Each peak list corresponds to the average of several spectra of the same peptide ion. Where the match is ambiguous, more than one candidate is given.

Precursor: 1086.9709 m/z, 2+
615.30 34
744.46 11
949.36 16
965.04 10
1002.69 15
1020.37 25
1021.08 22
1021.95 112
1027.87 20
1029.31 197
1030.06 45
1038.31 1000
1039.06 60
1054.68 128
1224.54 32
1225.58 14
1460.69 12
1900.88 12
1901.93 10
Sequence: VFKYES[+79.9663]DHNTKEPNNDR
Conf.: 85%
Mods: phosphorylation on S6
Theoretical neutral mass: 2171.9273 Da
Explained intensity: 75%
Bond coverage: 3 of 16
Assignments: y5+ (615.30); y6+ (744.46); b7+ (949.36); y16-NH3++ (1029.31); precursor-H3PO4++ (1038.31); y10+ (1224.54); y10+ isotope (1225.58); b12-H3PO4+ (1460.69); b16-H3PO4+ (1900.88); b16-H3PO4+ isotope (1901.93)

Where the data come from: The specimen is from Plasmodium falciparum. Fragmented by CID. Fragment masses are of low resolution, good to about 0.5 m/z.